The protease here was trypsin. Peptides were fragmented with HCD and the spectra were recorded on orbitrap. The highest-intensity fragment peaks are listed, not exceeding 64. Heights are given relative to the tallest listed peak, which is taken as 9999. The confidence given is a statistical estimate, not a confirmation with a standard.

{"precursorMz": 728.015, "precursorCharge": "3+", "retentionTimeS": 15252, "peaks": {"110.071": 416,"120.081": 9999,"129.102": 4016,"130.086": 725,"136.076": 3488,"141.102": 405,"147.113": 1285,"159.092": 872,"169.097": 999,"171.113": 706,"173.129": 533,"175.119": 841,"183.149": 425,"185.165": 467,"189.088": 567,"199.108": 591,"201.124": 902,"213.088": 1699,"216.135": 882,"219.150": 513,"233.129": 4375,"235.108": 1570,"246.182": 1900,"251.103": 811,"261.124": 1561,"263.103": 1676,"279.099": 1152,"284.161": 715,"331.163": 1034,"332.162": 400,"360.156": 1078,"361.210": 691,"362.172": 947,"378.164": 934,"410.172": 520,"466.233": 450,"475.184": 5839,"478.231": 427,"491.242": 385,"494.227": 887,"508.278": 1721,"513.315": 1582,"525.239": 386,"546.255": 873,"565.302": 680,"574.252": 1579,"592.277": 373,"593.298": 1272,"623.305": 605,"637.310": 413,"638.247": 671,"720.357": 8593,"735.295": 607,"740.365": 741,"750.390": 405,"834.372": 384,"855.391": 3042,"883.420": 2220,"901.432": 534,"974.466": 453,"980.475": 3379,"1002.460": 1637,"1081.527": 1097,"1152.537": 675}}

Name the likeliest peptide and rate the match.
SKDYVFDFVTPYPDFDVK - 99%

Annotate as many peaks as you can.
[(147.113, "y1+ +K"), (246.182, "y2+ +V"), (361.210, "y3+ +D"), (508.278, "y4+ +F"), (623.305, "y5+ +D"), (720.357, "y6+ +P"), (883.420, "y7+ +Y"), (980.475, "y8+ +P"), (1081.527, "y9+ +T"), (216.135, "b2+ +SK"), (331.163, "b3+ +D"), (494.227, "b4+ +Y"), (593.298, "b5+ +V"), (740.365, "b6+ +F"), (855.391, "b7+ +D"), (1002.460, "b8+ +F"), (129.102, "y1-H2O+"), (130.086, "y1-NH3+"), (199.108, "b2-NH3+"), (362.172, "b6-NH3++"), (466.233, "a4+"), (565.302, "a5+"), (974.466, "a8+"), (173.129, "internal VT-CO"), (201.124, "internal VT"), (213.088, "internal PD"), (233.129, "internal PY-CO"), (235.108, "internal FD-CO"), (251.103, "internal DY-CO"), (261.124, "internal PY"), (263.103, "internal FD"), (279.099, "internal DY"), (360.156, "internal PDF"), (378.164, "internal DYV"), (410.172, "internal FDF"), (475.184, "internal PDFD"), (525.239, "internal DYVF"), (574.252, "internal PDFDV"), (735.295, "internal PYPDFD"), (120.081, "imm. F"), (136.076, "imm. Y")]

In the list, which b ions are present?
b2, b3, b4, b5, b6, b7 and b8.

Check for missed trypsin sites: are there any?
Yes; the enzyme missed 1, after K2.